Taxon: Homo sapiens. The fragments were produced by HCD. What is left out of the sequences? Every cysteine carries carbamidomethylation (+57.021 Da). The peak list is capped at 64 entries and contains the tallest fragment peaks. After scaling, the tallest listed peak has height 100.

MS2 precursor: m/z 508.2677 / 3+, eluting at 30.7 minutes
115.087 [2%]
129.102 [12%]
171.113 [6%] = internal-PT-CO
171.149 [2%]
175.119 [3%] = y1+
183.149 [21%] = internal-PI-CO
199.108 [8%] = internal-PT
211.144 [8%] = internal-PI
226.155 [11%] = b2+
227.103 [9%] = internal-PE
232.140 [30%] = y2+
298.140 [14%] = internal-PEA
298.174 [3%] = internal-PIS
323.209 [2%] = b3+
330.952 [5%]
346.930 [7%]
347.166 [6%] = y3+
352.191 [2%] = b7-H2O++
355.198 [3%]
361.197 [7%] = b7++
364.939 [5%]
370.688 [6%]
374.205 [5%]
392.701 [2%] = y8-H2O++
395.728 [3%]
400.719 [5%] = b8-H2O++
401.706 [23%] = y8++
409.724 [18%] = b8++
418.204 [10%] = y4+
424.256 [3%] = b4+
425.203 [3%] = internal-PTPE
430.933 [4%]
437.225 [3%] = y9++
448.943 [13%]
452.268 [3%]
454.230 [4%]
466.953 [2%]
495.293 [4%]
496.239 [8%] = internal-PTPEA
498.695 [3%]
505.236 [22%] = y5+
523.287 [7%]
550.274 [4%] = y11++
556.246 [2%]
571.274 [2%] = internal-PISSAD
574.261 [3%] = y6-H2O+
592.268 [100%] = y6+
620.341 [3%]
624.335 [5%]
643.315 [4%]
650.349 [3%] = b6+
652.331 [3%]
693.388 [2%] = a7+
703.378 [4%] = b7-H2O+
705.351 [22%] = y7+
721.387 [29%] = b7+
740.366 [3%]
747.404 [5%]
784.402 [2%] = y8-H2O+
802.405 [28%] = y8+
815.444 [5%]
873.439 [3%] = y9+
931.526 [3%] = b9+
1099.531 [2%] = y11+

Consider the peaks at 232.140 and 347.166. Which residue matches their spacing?
A residue mass of 115.027, that of aspartate (D), matches the observed gap of 115.026.

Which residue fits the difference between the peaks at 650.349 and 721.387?
Difference 71.038, in line with alanine (A) (residue mass 71.037).

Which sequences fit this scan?
PKPTPEAPISSADGR
ID confidence: 99%

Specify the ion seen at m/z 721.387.
The signal at m/z 721.387 corresponds to b7+, namely the first 7 residues (PKPTPEA), charge 1+.

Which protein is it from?
Putative uncharacterized protein LINC02875 (LINC02875, Q86X59), residues 136 to 150.

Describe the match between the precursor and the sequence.
m/z (calc) = 508.2669; error = +1.7 ppm.

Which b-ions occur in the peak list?
b2, b3, b4, b6, b7, b8 and b9.